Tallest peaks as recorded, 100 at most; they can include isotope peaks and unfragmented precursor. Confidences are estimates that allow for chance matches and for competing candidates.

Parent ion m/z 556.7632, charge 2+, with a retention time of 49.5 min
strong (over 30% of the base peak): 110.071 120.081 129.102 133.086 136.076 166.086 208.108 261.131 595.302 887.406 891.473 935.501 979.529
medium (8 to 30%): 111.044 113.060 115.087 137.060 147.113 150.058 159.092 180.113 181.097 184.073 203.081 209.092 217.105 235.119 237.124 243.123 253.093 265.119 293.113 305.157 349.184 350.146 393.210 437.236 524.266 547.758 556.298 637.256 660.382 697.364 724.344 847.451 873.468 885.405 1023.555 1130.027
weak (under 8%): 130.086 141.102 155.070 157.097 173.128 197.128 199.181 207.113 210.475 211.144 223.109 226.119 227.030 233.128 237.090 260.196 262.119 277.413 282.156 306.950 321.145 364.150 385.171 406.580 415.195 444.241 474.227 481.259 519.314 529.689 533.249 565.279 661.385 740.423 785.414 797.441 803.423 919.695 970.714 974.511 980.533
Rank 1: QPYEAARMF
Reliability: 99%
Modifications: none; Molecular formula: C50H73N13O14S; Explained intensity: 30%; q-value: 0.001; Protein: TPR and ankyrin repeat-containing protein 1 (TRANK1, O15050); Location: 64-72; Neutral mass: 1111.512 Da; Order not shown by the fragments: Q1-P2, A6-M8
Peak annotations: F immonium (120.081), Y immonium (136.076), y1 (166.086), b2-H2O (208.108), b2-NH3 (209.092), b2 (226.119), int(YEA) (364.150), b8²⁺ (474.227), y4 (524.266), p-H2O²⁺ (547.758), y5 (595.302), y6 (724.344), y7 (887.406)

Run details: The biological source of the sample is Homo sapiens. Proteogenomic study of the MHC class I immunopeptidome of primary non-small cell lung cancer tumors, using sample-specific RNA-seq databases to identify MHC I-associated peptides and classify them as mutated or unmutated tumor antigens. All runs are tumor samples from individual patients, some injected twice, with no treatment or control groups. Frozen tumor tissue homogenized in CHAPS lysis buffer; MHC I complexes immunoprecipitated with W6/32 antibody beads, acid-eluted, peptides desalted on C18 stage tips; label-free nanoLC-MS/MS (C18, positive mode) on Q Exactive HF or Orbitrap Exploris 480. Protease: none.